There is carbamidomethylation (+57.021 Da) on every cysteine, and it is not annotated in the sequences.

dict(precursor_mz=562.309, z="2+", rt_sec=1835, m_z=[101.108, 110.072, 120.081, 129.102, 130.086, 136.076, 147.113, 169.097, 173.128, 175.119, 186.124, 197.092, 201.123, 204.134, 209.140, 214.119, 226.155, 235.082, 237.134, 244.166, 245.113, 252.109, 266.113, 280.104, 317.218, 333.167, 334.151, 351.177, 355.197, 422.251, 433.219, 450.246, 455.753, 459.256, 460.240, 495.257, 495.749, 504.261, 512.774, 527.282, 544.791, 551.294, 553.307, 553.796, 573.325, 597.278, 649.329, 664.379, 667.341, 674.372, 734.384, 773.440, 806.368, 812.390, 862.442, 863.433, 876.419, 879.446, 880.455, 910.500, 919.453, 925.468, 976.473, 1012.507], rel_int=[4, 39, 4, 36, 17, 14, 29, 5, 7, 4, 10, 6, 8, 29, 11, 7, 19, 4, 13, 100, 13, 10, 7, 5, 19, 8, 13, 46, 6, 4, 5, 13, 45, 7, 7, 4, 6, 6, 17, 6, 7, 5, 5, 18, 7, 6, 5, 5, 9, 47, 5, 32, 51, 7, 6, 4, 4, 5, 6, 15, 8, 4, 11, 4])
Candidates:
1) VNHVTLSQ(+0.98)PK	0.99
Elemental formula: C49H82N14O16
Theoretical neutral mass: 1122.6033 Da
Explained intensity: 72%
Cleavages seen: 8 of 9
Taxon: Homo sapiens
Neutral mass: 1122.603 Da
Residues the ladder does not order: S7-Q8
Peak assignments:
y2: 244.166
y6: 674.372
b3: 351.177
y8++: 455.753
imm. H: 110.072
y1-H2O: 129.102
y7: 773.440
y1: 147.113
y2-H2O: 226.155
precursor-NH3++: 553.796
y1-NH3: 130.086
y9++: 512.774
y8: 910.500
int(HV): 237.134
b4: 450.246
b3-NH3: 334.151
int(HV-CO): 209.140
int(NH): 252.109
a2: 186.124
b3-H2O: 333.167
int(VT): 201.123
y4: 460.240
int(VT-CO): 173.128
b2: 214.119
y5: 573.325
b2-NH3: 197.092
b8-H2O: 862.442
y3-H2O: 355.197
b8: 880.455
y9-NH3++: 504.261
b4-NH3: 433.219
b6: 664.379
b5: 551.294
precursor-H2O++: 553.307
b7-NH3: 734.384
b8-NH3: 863.433
imm. K: 101.108
a4: 422.251

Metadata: The sample analysed here came from Homo sapiens. Sample conditions: material: saliva; clinical group: healthy; fraction: 5. Enzyme: trypsin. Tandem mass spectra were obtained by HCD.